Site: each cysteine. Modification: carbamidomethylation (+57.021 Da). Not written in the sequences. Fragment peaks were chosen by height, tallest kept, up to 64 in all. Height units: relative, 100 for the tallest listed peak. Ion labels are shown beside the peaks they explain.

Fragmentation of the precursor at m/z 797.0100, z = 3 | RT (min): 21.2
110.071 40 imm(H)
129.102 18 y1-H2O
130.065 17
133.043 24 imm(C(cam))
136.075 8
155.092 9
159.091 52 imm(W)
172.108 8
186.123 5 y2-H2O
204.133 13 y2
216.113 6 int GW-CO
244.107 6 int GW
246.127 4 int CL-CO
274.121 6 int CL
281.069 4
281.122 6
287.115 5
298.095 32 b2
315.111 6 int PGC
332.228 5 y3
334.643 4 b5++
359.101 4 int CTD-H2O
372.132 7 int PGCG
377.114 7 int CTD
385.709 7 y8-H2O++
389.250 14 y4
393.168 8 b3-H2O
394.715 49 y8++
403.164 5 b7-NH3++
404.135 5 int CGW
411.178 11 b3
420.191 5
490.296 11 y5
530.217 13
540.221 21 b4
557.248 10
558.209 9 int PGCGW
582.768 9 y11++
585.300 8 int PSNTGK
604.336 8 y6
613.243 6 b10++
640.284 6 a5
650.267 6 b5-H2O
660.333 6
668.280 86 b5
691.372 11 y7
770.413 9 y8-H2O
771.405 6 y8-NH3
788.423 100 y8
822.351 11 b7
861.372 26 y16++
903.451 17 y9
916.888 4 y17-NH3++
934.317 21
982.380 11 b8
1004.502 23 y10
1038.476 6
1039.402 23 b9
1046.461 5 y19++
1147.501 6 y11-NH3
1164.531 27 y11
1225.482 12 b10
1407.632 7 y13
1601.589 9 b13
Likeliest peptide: HCLEQPGCGWCTDPSNTGKGK [99%]
Mods: only the fixed ones
Theoretical neutral mass: 2388.0045 Da
Precursor error: +1.5 ppm
Share of listed intensity explained: 88%
Cleavages seen: 17 of 20
From protein: Attractin (ATRN, O75882)
Species: Homo sapiens
Observed mass: 2388.008 Da
Order taken from the database: H1-C2, P6-G7, G20-K21

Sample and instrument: The sample analysed here came from Homo sapiens. Conditions of this sample: material: urine; clinical group: healthy; extract: protein fraction (ultrafiltration retentate, digested); fraction: fraction 7-9; method: LC-MS/MS, Q Exactive. Tandem mass spectra were obtained by HCD.